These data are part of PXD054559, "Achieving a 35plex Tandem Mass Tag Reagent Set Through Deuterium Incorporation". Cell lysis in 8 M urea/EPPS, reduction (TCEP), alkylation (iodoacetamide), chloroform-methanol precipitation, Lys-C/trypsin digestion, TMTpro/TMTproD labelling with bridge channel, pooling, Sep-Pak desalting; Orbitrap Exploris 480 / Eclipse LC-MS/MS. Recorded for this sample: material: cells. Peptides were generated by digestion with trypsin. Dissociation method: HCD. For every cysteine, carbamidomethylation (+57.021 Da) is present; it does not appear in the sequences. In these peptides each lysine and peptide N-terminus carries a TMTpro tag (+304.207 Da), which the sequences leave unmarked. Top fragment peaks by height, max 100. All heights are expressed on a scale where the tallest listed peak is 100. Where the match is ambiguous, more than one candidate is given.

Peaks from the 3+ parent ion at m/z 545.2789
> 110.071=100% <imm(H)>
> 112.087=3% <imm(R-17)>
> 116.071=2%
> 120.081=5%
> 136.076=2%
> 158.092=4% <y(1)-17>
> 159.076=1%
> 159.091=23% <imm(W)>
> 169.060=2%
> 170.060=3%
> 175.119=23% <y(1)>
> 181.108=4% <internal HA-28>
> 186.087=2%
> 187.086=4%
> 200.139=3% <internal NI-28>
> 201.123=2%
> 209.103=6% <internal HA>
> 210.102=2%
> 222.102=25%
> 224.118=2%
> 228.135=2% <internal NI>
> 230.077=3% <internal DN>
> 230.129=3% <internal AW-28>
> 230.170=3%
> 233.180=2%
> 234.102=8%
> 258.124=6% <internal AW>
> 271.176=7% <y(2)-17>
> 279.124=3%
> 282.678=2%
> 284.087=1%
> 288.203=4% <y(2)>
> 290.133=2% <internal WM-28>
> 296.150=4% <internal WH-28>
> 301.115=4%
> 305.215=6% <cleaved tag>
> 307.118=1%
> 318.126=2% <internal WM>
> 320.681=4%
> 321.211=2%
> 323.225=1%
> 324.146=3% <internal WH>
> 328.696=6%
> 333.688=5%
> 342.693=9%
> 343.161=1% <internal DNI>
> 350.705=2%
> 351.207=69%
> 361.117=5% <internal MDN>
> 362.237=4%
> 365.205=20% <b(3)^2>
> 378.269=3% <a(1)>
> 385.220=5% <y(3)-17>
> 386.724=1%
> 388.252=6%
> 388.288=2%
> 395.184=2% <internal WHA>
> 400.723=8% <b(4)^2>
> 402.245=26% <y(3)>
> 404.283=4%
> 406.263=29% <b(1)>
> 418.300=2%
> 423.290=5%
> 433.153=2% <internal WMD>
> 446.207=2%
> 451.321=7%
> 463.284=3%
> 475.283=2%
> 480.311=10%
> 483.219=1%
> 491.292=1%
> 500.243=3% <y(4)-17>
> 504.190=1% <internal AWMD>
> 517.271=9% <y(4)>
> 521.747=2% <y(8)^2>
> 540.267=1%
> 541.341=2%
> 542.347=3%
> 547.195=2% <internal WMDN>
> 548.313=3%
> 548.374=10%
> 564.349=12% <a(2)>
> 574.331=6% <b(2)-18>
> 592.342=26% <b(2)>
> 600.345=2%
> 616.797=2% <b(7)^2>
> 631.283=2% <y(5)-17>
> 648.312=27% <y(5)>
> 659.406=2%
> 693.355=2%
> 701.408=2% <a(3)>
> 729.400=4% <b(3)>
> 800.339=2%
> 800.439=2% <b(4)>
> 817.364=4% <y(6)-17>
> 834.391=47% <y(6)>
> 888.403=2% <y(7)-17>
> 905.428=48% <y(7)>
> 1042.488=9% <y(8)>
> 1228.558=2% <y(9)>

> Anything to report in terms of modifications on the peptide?
Nope.

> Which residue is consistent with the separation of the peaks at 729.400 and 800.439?
Difference 71.039, in line with alanine (A) (residue mass 71.037).

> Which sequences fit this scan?
1. TWHAWMDNIR | 99%

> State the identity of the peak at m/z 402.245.
The signal at m/z 402.245 corresponds to y(3), namely the last 3 residues (NIR), charge 1+.

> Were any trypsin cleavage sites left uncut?
No site was missed.

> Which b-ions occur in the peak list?
b1, b2, b3, b4 and b7.

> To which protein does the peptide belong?
Valine--tRNA ligase (VARS1, P26640), residues 708 to 717.